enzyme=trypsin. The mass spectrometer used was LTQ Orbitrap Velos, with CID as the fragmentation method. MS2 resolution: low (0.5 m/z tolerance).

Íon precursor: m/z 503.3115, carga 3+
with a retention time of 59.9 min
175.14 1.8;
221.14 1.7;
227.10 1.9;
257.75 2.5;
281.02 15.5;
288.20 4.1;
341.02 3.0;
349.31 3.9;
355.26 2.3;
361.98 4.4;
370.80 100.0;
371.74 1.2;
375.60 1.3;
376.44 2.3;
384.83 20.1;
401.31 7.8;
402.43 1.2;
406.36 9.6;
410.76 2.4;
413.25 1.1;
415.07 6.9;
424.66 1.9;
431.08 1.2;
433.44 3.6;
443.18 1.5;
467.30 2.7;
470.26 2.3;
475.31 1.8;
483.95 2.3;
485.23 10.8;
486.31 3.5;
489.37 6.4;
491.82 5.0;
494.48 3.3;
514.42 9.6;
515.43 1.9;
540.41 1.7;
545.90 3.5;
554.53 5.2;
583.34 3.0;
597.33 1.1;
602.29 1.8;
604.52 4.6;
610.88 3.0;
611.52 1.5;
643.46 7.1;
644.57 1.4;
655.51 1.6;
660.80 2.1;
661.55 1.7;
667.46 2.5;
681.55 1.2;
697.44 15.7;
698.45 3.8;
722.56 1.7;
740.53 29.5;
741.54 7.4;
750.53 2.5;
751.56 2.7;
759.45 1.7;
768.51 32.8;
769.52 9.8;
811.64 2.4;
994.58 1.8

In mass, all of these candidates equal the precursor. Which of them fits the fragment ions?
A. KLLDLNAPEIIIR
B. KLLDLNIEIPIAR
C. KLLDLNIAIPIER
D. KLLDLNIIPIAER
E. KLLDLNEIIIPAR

A

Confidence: 0.99
Labelled peaks: 257.75 y4²⁺; 288.20 y2; 349.31 b6²⁺; 355.26 b3; 370.80 y6²⁺; 384.83 b7²⁺; 401.31 y3; 402.43 y3 isotope; 406.36 y7²⁺; 433.44 b8²⁺; 470.26 b4; 514.42 y4; 515.43 y4 isotope; 554.53 b10²⁺; 583.34 b5; 610.88 b11²⁺; 643.46 y5; 644.57 y5 isotope; 667.46 b12²⁺; 697.44 b6; 698.45 b6 isotope; 740.53 y6; 741.54 y6 isotope; 750.53 b7-H2O; 768.51 b7; 769.52 b7 isotope; 811.64 y7; 994.58 b9